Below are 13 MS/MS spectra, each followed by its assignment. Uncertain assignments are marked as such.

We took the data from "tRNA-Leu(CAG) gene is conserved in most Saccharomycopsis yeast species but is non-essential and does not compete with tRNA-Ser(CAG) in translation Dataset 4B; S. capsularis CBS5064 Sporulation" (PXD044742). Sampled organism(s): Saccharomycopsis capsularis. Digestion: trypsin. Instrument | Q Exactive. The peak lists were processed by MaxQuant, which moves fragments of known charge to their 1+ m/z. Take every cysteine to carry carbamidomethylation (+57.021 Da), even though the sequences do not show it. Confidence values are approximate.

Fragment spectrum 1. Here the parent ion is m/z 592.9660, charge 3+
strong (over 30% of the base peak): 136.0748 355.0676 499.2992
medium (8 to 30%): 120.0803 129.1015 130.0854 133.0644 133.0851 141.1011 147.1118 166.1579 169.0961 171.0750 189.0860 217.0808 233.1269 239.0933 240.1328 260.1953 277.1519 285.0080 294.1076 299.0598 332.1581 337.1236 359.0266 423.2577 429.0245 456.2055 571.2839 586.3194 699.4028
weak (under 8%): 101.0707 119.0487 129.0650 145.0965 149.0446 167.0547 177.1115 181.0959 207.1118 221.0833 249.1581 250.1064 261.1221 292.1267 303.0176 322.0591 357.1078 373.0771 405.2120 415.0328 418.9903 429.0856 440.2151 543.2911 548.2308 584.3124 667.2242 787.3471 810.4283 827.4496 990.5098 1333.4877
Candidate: no reliable match
Observed mass: 1775.876 Da

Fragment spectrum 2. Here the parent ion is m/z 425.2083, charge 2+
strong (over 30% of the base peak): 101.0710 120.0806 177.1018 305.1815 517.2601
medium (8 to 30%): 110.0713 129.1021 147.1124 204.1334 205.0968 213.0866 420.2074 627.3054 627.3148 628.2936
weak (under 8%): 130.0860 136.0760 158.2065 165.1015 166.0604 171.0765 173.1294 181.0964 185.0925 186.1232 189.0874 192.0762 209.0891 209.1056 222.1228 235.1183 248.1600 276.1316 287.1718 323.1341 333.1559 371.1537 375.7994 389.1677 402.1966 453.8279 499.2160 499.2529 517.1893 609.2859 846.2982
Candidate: GFQPDTGK - 0.95
Chemical formula: C37H56N10O13
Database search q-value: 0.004
Observed mass: 848.402 Da
Peak labels:
147.1124: y1
204.1334: y2
305.1815: y3
420.2074: y4
517.2601: y5
205.0968: b2
333.1559: b3
129.1021: y1-H2O
130.0860: y1-NH3
186.1232: y2-H2O
287.1718: y3-H2O
402.1966: y4-H2O
499.2529: y5-H2O
627.3054: y6-H2O
628.2936: y6-NH3
177.1018: a2
185.0925: int(PD-CO)
213.0866: int(PD)
276.1316: int(FQ)
371.1537: int(PDTG)
101.0710: Imm-Q
120.0806: Imm-F

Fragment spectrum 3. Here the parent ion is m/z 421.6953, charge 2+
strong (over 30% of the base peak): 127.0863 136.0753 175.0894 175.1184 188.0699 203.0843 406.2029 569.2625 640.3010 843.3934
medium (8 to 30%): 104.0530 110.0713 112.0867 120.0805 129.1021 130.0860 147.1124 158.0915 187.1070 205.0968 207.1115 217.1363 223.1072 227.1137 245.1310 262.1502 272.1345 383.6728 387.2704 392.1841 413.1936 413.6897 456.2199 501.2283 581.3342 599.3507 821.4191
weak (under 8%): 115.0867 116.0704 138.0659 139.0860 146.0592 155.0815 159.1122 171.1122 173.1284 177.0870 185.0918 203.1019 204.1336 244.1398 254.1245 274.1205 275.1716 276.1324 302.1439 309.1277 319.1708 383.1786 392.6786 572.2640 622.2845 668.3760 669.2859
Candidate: no confident match
Observed mass: 841.376 Da

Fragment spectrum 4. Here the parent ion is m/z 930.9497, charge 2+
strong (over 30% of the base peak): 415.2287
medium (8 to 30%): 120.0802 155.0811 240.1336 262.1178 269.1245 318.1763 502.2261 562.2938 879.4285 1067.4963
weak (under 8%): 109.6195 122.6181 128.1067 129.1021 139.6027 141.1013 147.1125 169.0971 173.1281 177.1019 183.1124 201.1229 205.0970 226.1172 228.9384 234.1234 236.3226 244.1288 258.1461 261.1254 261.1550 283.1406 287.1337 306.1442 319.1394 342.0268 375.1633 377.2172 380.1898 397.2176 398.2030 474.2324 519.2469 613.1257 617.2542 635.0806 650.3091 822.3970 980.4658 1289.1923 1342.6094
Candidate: no confident match
Observed mass: 1859.885 Da

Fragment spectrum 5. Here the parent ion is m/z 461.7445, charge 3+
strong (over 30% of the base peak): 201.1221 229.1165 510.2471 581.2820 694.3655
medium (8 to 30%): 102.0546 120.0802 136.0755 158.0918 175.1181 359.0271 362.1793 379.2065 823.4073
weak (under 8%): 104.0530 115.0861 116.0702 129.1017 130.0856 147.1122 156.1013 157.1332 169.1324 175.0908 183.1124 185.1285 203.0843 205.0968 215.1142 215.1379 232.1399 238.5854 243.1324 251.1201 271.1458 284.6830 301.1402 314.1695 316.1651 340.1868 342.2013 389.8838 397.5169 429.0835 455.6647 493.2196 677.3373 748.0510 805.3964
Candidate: no confident match
Observed mass: 1382.212 Da

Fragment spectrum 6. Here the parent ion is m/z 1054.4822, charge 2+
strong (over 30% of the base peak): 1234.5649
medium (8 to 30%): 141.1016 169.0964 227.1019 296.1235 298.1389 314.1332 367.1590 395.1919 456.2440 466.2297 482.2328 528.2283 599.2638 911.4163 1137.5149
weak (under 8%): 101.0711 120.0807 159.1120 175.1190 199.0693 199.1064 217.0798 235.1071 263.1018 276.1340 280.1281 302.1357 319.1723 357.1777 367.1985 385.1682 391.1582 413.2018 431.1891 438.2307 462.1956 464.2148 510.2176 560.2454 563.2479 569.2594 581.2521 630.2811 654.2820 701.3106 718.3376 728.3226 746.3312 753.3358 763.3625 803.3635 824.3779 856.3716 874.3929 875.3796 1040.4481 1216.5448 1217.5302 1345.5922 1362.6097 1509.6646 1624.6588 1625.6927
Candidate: unassigned
Observed mass: 2106.950 Da

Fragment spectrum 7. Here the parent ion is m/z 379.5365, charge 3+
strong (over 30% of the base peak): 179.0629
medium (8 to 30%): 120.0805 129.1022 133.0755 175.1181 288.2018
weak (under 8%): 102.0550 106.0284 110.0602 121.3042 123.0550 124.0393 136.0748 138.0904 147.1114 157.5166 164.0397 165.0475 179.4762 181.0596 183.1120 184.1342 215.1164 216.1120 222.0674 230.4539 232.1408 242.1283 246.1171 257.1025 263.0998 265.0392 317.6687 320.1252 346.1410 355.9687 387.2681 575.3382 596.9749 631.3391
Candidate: no reliable match
Observed mass: 1135.588 Da

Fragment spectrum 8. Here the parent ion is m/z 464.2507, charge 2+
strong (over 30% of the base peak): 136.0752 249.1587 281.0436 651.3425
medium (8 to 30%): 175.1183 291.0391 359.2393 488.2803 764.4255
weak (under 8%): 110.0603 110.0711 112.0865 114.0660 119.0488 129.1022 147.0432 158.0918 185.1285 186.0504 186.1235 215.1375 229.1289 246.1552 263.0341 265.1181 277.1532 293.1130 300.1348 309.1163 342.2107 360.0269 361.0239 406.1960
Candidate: YLYEIAR - 0.98
Chemical formula: C44H66N10O12
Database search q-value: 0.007
Observed mass: 926.487 Da
Peak labels:
175.1183: y1
246.1552: y2
359.2393: y3
488.2803: y4
651.3425: y5
764.4255: y6
277.1532: b2
158.0918: y1-NH3
229.1289: y2-NH3
342.2107: y3-NH3
249.1587: a2
185.1285: int(IA)
265.1181: int(YE-CO)
293.1130: int(YE)
406.1960: int(LYE)
112.0865: Imm-R-NH3
136.0752: Imm-Y

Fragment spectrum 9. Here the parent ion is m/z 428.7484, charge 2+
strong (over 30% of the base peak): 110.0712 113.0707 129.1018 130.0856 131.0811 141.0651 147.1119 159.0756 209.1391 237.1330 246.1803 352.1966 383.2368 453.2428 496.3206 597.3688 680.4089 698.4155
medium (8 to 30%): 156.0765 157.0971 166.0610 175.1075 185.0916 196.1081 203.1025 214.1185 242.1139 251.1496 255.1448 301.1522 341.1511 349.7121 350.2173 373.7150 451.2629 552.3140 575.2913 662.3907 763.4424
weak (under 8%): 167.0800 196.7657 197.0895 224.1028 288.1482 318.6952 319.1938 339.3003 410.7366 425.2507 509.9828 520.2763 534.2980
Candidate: no confident match
Observed mass: 855.482 Da

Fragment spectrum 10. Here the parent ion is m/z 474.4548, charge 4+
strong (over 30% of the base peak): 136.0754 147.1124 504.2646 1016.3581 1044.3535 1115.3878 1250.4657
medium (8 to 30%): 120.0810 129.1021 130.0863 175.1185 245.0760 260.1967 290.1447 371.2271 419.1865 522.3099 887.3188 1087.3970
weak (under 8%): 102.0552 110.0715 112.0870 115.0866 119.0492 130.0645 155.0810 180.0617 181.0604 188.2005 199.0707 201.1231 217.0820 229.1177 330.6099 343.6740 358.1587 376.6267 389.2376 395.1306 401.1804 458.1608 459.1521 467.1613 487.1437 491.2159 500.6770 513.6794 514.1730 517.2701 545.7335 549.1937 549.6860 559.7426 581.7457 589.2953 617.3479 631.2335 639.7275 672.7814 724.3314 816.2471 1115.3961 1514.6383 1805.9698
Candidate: unassigned
Observed mass: 1893.790 Da

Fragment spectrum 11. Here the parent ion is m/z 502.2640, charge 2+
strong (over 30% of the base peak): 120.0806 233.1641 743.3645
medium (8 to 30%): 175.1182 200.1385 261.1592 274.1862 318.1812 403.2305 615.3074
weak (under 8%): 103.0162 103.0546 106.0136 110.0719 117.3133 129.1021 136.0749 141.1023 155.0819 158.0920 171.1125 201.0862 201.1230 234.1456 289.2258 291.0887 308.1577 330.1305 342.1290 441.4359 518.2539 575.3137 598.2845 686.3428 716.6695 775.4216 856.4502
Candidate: unassigned
Observed mass: 1002.513 Da

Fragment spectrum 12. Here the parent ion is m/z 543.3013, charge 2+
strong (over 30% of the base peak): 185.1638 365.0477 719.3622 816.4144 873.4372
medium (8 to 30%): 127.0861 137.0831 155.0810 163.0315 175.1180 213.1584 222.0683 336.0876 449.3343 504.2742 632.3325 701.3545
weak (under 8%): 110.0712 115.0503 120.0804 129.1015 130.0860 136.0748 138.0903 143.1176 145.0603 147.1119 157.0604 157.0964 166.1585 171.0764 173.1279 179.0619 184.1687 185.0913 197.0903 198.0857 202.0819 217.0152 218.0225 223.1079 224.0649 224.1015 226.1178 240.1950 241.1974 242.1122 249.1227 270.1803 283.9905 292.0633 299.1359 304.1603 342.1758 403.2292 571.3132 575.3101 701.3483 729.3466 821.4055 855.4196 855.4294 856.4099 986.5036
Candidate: no confident match
Observed mass: 1084.588 Da

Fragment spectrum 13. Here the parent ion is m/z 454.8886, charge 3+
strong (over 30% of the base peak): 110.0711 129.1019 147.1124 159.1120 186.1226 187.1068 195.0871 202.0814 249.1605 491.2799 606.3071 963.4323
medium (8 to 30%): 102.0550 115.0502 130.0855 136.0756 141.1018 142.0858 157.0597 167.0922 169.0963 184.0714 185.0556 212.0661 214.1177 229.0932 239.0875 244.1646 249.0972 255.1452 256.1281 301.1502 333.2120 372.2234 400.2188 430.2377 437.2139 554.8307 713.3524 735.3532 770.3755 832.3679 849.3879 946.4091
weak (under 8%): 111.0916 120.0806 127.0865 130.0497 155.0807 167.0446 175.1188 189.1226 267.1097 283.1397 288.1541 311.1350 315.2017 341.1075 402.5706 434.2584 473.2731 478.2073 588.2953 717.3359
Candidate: no peptide assigned
Observed mass: 1361.644 Da